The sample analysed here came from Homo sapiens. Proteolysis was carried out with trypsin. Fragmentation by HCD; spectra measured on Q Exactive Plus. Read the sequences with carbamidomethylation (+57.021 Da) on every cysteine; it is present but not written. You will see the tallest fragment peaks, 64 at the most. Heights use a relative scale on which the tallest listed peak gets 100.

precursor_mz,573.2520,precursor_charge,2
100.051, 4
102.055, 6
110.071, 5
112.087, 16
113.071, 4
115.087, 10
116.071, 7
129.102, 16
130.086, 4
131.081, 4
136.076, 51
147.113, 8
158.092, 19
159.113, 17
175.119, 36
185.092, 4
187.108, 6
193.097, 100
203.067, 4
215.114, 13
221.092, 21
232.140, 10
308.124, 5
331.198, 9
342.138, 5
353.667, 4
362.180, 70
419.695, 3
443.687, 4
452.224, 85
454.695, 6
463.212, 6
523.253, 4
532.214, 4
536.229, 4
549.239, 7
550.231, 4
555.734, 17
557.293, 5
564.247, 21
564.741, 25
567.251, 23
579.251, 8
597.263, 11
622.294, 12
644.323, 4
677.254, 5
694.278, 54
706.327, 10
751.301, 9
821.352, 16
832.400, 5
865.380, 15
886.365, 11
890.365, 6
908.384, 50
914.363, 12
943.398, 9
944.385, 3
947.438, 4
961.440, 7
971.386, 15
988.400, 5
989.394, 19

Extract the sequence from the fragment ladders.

Since the precursor at m/z 573.2520 has charge 2+, its neutral mass is 1144.489 Da.

Take water plus a proton (19.018) as the start and read the y series from the C-terminus:
y1 175.119: +156.101 = R
y2 232.140: +57.021 = G
y4 452.224: +220.084 = a gap that fits G + Y (order open)
y5 567.251: +115.027 = D
The gap from the last y ion to the whole peptide (MH+) is 578.25, which corresponds to a stretch of undetermined residues

Starting from a proton (1.007), the b series reads from the N-terminus:
b2 221.092: +220.085 = a gap that fits G + Y (order open)
b3 308.124: +87.032 = S
b5 579.251: +271.127 = a gap that fits D + R (order open)
b6 694.278: +115.027 = D
b7 751.301: +57.023 = G
b8 914.363: +163.062 = Y
b9 971.386: +57.023 = G
Last b ion to MH+ minus water: 156.10 = R

Putting the steps together: [220.085]S[271.127]DGYGR. This is not a full sequence.

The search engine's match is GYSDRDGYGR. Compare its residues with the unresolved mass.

220.085 = GY (calculated 220.085)
271.127 = DR (calculated 271.128)
The whole peptide comes to 1144.490 Da, against 1144.489 measured.

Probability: 99%
Fragment assignments: 112.087 imm R-NH3, 136.076 imm Y, 158.092 y1-NH3, 175.119 y1, 193.097 a2, 203.067 int(SD), 215.114 y2-NH3, 221.092 b2, 232.140 y2, 308.124 b3, 353.667 y6-NH3 2+, 362.180 y6 2+, 419.695 y7 2+, 452.224 y4, 454.695 y8-NH3 2+, 463.212 y8 2+, 536.229 y9-NH3 2+, 549.239 y5-H2O, 564.247 precursor-H2O 2+, 564.741 precursor-NH3 2+, 567.251 y5, 579.251 b5, 677.254 b6-NH3, 694.278 b6, 706.327 y6-NH3, 751.301 b7, 821.352 y7-NH3, 886.365 a8, 908.384 y8-NH3, 914.363 b8, 971.386 b9